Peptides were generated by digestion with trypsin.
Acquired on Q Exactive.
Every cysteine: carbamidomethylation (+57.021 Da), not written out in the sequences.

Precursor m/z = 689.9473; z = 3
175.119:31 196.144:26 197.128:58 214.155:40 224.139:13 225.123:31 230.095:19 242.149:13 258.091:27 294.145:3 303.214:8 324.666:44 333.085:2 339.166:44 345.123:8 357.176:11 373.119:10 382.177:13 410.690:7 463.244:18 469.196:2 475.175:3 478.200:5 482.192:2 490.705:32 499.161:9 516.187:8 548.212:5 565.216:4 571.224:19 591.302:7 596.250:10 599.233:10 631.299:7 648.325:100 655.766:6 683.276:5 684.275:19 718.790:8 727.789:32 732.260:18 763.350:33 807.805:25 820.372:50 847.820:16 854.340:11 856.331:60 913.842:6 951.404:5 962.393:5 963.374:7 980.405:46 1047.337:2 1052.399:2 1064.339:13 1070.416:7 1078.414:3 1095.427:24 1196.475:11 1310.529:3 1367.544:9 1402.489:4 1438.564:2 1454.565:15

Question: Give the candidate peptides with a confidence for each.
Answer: QLDPCSGNTDCGN[Deamidated]GQCKR
Confidence: very high
Next best: nothing close

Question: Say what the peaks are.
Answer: 175.12 y1+, 303.21 y2+, 463.24 y3+, 591.30 y4+, 648.33 y5+, 324.67 y5++, 763.35 y6+, 382.18 y6++, 820.37 y7+, 410.69 y7++, 980.41 y8+, 490.71 y8++, 1095.43 y9+, 1196.48 y10+, 1310.53 y11+, 655.77 y11++, 1367.54 y12+, 684.28 y12++, 1454.57 y13+, 727.79 y13++, 807.81 y14++, 856.33 y15++, 571.22 y15+++, 913.84 y16++, 242.15 b2+, 357.18 b3+, 631.30 y5-NH3+, 963.37 y8-NH3+, 482.19 y8-NH3++, 718.79 y13-H2O++, 847.82 y15-NH3++, 224.14 b2-H2O+, 225.12 b2-NH3+, 339.17 b3-H2O+, 596.25 b5-H2O+, 683.28 b6-H2O+, 854.34 b8-H2O+, 1070.42 b10-H2O+, 1402.49 b13-H2O+, 214.16 a2+, 230.10 internal PC-CO, 258.09 internal PC, 333.09 internal DCG, 345.12 internal PCS, 373.12 internal DPC, 516.19 internal PCSGN